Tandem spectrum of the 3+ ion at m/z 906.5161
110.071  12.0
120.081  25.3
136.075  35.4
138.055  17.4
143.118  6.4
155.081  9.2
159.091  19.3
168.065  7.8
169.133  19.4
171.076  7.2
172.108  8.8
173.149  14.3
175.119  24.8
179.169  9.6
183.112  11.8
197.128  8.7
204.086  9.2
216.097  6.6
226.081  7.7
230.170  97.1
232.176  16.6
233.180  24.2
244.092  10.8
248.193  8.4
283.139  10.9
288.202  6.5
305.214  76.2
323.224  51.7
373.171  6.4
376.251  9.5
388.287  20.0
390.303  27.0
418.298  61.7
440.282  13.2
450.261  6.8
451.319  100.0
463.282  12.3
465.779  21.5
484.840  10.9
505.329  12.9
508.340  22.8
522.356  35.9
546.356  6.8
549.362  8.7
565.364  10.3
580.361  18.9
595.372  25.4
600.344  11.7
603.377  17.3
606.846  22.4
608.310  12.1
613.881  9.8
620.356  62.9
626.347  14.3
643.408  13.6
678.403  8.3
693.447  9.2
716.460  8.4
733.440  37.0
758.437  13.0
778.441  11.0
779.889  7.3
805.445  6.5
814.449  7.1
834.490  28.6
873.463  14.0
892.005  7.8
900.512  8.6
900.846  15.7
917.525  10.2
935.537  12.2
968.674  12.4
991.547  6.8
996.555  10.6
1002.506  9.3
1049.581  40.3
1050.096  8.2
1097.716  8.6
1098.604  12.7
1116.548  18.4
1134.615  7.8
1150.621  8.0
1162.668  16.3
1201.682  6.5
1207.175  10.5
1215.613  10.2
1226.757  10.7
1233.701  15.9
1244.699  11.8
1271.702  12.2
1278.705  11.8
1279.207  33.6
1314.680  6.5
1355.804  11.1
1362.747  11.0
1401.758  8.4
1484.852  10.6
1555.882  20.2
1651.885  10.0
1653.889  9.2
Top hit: [+304.2071]-ISDLTTNLAEEEE[+14.0157]K[+304.2071]AK[+304.2071]
Assignment confidence: very likely
Calculated mass: 2716.5316 Da
Error: -1.9 ppm
Matched intensity: 40%
Cleavages seen: 14 of 15
Species: Homo sapiens
Measured neutral mass: 2716.526 Da
Annotated peaks: intact tag 305.21, a1 390.30, b1 418.30, y1 451.32, b2 505.33, y2 522.36, y4++ 549.36, y5++ 613.88, b3 620.36, y6++ 678.40, b4 733.44, y8++ 778.44, b5 834.49, y10++ 892.01, prec-H2O+++ 900.51, prec-NH3+++ 900.85, b6-H2O 917.53, b6 935.54, b7 1049.58, y4 1097.72, b14++ 1098.60, y15++ 1150.62, b8 1162.67, y5 1226.76, b9 1233.70, y6 1355.80, b10 1362.75, y7 1484.85, y8 1555.88

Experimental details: The material is from Homo sapiens. The digest was prepared with trypsin. Mass spectrometer: Orbitrap Exploris 480. Fragmentation method: HCD.